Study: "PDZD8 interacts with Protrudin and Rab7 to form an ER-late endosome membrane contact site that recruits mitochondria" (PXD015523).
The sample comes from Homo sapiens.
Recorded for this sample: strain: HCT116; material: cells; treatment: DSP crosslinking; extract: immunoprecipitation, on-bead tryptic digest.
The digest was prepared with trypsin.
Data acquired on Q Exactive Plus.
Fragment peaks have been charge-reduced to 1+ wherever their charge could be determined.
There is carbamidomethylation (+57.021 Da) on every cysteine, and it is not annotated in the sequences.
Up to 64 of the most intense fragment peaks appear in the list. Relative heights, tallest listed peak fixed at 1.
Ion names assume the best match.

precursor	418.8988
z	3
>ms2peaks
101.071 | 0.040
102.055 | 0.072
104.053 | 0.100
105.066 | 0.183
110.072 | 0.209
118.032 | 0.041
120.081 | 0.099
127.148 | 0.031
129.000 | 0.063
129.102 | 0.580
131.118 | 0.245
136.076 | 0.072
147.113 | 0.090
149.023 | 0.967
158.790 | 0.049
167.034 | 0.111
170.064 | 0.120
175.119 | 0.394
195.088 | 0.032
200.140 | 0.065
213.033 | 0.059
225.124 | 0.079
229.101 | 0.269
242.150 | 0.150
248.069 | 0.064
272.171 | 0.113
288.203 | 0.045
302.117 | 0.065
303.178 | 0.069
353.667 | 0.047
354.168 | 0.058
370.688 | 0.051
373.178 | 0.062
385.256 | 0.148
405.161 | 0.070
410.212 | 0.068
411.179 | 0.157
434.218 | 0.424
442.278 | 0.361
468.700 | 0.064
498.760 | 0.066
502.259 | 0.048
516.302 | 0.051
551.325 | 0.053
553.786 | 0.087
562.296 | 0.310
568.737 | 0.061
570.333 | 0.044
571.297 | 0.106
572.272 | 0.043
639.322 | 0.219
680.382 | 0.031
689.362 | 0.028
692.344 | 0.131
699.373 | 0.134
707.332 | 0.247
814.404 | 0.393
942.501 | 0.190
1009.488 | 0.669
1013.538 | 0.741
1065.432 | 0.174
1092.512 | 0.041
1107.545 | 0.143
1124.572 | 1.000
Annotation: y1 +R (175.119), y2 +I (288.203), y3 +P (385.256), y4 +G (442.278), y5 +Q (570.333), y6 +E (699.373), y7 +D (814.404), y8 +K (942.501), y9 +A (1013.538), y10++ +Q (571.297), b2 +LQ (242.150), y9-NH3++ (498.760), y10-NH3 (1124.572), y10-H2O++ (562.296), b2-NH3 (225.124), imm Q (101.071), imm E (102.055)
Leading candidate: LQAKDEQGPIR (confidence 99%)
Explained intensity: 39% | Bonds covered: 10 of 10 | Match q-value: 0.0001 | From protein: N-terminal kinase-like protein (SCYL1, Q96KG9) | Measured neutral mass: 1253.675 Da | Order taken from the database: none